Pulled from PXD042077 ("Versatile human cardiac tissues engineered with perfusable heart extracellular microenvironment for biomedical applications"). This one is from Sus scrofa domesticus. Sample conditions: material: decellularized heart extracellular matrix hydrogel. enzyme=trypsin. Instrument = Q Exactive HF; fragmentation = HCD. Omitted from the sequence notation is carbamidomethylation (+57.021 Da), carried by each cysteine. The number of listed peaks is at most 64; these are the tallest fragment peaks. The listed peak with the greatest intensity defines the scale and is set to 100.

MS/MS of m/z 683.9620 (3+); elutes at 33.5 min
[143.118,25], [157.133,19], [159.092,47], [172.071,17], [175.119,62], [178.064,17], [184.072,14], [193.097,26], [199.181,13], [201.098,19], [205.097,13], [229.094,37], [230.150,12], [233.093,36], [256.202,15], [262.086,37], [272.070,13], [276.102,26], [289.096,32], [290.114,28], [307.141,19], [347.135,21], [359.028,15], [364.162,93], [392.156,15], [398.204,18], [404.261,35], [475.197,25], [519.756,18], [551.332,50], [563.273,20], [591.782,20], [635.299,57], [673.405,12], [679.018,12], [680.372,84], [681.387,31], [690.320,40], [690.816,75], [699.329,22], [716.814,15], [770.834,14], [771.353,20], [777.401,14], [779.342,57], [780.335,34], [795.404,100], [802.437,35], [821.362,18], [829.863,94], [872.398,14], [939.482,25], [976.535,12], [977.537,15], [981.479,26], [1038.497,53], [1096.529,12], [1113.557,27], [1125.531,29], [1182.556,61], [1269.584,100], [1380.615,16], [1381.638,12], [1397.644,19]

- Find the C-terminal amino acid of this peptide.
  That is arginine (R).

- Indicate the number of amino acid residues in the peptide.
  Its length is 19 residues.

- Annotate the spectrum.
  y1 +R = 175.119, y3 +TK = 404.261, y4 +F = 551.332, y5 +E = 680.372, y6 +D = 795.404, y6++ = 398.204, y7 +W = 981.479, y8 +G = 1038.497, y8++ = 519.756, y9 +S = 1125.531, y9++ = 563.273, y10 +G = 1182.556, y10++ = 591.782, y11 +S = 1269.584, y11++ = 635.299, y12 +Q = 1397.644, y12++ = 699.329, y13++ +C = 779.342, y14++ +T = 829.863, b3 +GGG = 172.071, b4 +G = 229.094, b5 +Y = 392.156, y6-H2O = 777.401, y12-NH3 = 1380.615, y12-H2O++ = 690.320, y12-NH3++ = 690.816, y13-NH3++ = 770.834, y14-NH3++ = 821.362, b6-H2O = 475.197, a4 = 201.098, a5 = 364.162, int(TK) = 230.150, int(TC) = 262.086, int(CQ) = 289.096, imm W = 159.092

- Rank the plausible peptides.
  GGGGYTCQSGSGWDEFTKR
Probability correct: 99%

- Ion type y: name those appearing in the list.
  y1, y3, y4, y5, y6, y7, y8, y9, y10, y11, y12, y13 and y14.